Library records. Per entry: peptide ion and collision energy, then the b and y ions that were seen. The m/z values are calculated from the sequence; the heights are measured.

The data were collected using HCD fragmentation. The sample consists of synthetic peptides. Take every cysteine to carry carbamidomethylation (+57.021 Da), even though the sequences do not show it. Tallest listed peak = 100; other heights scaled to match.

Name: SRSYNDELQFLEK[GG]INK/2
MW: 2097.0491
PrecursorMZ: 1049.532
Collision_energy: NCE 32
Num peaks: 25
147.11 11 y1
261.16 72 y2
331.17 5 b3
374.24 44 y3
483.22 6 b8 2+
547.25 8 b9 2+
608.28 12 b5
616.38 51 y4
620.78 10 b10 2+
723.31 88 b6
745.42 45 y5
852.35 50 b7
858.50 22 y6
862.92 24 b13 2+
919.46 16 b14 2+
965.43 46 b8
1005.57 27 y7
1093.49 98 b9
1133.63 12 y8
1240.56 66 b10
1353.64 62 b11
1375.76 14 y10
1482.69 100 b12
1724.82 21 b13
1837.91 11 b14

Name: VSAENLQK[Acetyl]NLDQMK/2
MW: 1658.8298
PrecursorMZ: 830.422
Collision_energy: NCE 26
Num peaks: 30
147.11 20 y1
187.11 10 b2
258.14 8 b3
278.15 23 y2
387.19 15 b4
406.21 21 y3
501.23 11 b5
521.24 47 y4
523.77 3 y8 2+
580.31 4 y9 2+
614.31 21 b6
634.32 24 y5
637.33 7 y10 2+
701.85 10 y11 2+
737.37 19 y12 2+
742.37 11 b7
748.37 69 y6
780.89 11 y13 2+
912.48 9 b8
918.47 91 y7
1026.52 3 b9
1046.53 100 y8
1139.61 9 b10
1159.61 47 y9
1254.63 5 b11
1273.66 51 y10
1402.70 15 y11
1473.74 7 y12
1513.73 2 b13
1560.77 3 y13

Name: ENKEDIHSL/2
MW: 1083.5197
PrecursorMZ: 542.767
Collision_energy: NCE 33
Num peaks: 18
110.07 100 immonium H
132.10 13 y1
219.13 52 y2
244.09 8 b2
356.19 53 y3
421.22 17 y7 2+
433.70 17 b7 2+
469.28 21 y4
477.22 27 b8 2+
478.25 19 y8 2+
501.23 6 b4
584.30 20 y5
616.26 14 b5
713.35 42 y6
729.34 13 b6
841.44 29 y7
866.40 8 b7
955.48 3 y8

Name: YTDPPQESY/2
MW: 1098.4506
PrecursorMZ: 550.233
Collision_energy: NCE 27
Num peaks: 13
182.08 100 y1
265.12 12 b2
269.11 67 y2
380.15 22 b3
398.16 5 y3
477.20 14 b4
574.25 11 b5
623.27 13 y5
702.31 45 b6
720.32 24 y6
831.35 53 b7
835.35 4 y7
918.38 46 b8

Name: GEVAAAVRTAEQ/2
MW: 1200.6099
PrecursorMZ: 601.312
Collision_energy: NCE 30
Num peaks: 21
147.08 58 y1
187.07 16 b2
276.12 10 y2
286.14 48 b3
347.16 2 y3
357.18 28 b4
428.21 14 b5
448.20 4 y4
458.75 2 y9 2+
499.25 12 b6
528.28 3 b11 2+
598.32 3 b7
604.30 42 y5
703.37 57 y6
754.42 12 b8
774.41 100 y7
845.45 91 y8
855.47 6 b9
916.48 60 y9
926.51 19 b10
1055.55 31 b11

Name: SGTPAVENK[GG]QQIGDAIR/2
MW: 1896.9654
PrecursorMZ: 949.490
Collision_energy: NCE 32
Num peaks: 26
175.12 23 y1
246.11 8 b3
288.20 8 y2
359.24 51 y3
414.20 21 b5
474.27 9 y4
513.27 9 b6
531.29 82 y5
628.84 6 y10 2+
642.31 4 b7
644.37 35 y6
742.89 10 y12 2+
772.43 38 y7
778.41 4 y13 2+
826.94 83 y14 2+
877.46 6 y15 2+
900.49 51 y8
998.49 5 b9
1126.55 5 b10
1142.63 35 y9
1256.67 72 y10
1367.69 12 b12
1385.71 100 y11
1484.78 34 y12
1555.82 15 y13
1652.87 17 y14